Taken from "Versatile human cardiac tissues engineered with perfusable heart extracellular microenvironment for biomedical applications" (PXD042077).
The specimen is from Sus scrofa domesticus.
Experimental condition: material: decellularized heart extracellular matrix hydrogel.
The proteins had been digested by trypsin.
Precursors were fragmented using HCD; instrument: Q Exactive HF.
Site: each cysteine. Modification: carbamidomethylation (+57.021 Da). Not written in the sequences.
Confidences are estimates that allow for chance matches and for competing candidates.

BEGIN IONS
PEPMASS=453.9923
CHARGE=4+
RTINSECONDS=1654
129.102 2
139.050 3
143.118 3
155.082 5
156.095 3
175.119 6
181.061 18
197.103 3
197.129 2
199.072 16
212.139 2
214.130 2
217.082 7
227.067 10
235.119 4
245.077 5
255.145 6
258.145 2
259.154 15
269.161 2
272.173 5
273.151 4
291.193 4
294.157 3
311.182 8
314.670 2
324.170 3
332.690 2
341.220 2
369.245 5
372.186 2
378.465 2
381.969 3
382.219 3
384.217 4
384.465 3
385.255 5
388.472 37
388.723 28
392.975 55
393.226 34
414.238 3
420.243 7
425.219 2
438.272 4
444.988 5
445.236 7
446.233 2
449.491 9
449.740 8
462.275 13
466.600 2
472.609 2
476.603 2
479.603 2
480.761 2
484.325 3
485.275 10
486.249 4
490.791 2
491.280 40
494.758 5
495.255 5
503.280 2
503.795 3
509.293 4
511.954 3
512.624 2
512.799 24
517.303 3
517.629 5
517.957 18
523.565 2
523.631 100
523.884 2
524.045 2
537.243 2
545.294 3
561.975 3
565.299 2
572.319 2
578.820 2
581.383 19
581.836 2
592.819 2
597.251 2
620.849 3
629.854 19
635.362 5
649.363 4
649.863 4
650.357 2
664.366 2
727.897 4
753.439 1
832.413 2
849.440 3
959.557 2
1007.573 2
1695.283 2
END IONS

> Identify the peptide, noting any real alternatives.
EDPGRPHTGQ[Deamidated]RPVLPR, very strong, 98%

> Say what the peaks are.
523.631	y14+++
392.975	y14++++
491.280	y13+++
393.226	y14++++ iso1
512.799	y9++
629.854	y11++
581.383	y5
462.275	y8++
227.067	b2-H2O
449.491	precursor-H2O++++
311.182	internal PGR
449.740	precursor-NH3++++
420.243	y11+++
217.082	a2
255.145	y2-NH3
175.119	y1
272.173	y2
385.255	y3
155.082	internal PG
369.245	y6++
245.077	b2
727.897	y13-NH3++
235.119	internal PH
291.193	y5++
484.325	y4
545.294	internal PGRPH
620.849	y11-H2O++
561.975	y15+++
503.795	y9-H2O++
537.243	b5-H2O
214.130	internal GR
572.319	y10-H2O++
1007.573	y9-NH3
197.129	internal PV